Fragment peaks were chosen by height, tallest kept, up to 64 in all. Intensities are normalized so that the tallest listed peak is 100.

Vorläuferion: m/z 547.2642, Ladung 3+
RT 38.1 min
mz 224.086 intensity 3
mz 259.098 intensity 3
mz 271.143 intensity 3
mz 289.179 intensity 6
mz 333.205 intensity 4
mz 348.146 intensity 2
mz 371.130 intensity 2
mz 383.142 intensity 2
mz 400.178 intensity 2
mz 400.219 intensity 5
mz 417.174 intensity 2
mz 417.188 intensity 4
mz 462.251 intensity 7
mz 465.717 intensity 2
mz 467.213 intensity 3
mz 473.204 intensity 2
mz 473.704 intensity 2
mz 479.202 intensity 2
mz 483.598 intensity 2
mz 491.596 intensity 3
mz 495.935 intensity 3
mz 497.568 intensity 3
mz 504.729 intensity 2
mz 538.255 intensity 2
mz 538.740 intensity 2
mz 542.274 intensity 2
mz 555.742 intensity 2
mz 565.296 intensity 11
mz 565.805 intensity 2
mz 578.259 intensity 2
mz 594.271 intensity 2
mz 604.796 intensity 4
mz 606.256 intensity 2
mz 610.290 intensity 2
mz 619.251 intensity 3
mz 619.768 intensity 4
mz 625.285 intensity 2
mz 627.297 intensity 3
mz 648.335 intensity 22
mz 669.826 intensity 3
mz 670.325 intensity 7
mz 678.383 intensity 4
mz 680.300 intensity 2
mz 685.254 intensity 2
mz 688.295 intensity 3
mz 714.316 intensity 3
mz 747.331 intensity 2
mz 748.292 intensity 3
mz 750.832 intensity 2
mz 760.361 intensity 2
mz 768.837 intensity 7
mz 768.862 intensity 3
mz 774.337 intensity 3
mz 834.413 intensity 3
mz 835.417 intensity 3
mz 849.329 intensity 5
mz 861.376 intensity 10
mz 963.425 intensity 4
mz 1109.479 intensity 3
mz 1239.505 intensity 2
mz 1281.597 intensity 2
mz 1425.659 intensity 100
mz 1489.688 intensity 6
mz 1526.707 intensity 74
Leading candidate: LTSMREDELFEAAK
Posterior probability: 0.90
Modified residues: none | Molecular formula: C70H114N18O25S | Calculated mass: 1638.7923 Da | Intensity explained: 52% | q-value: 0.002 | Residues the ladder does not order: M4-D7, F10-K14
Marked peaks: 565.296: y5 | 678.383: y6 | 669.826: y11++ | 1425.659: y12 | 1526.707: y13 | 417.188: b7++ | 538.255: b9++ | 400.219: y4-H2O | 473.204: b8-NH3++ | 473.704: b8-NH3++ isotope

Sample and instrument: Proteolysis: trypsin.